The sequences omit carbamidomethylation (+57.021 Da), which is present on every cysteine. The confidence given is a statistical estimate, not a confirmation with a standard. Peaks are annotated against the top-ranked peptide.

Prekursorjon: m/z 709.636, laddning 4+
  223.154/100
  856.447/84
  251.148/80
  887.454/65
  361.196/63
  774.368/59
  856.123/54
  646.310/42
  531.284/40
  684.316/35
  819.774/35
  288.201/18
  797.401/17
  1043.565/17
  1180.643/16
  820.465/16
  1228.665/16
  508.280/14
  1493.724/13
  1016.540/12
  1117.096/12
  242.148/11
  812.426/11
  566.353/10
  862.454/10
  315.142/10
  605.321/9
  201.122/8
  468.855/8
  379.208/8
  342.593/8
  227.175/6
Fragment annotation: 288.20 is y2 | 531.28 is y4 | 646.31 is y5 | 774.37 is y6 | 887.45 is y7 | 508.28 is y8(2+) | 820.47 is y13(2+) | 1228.67 is y21(2+) | 251.15 is b2 | 379.21 is b3 | 315.14 is y5-NH3(2+) | 361.20 is b3-H2O | 223.15 is a2 | 227.18 is int(LL) | 242.15 is int(IQ)
Rank 1: HIQPGAFDTLDRLLELKLQDNELR as its M+1 isotope
Confidence: strong, 90%
Not ruled out: none in contention
Mods: none | Calculated mass: 2833.5086 Da | Matched intensity: 60% | Stretches of unproven order: H1-I2, P4-D11, R12-L16, N21-E22, L23-R24

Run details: Species: Homo sapiens. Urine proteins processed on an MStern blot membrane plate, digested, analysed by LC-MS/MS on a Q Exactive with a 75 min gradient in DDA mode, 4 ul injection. The sample: material: urine; method: MStern blot, Q Exactive, 75 min gradient, DDA. Digestion: trypsin. Peptide fragmentation: HCD.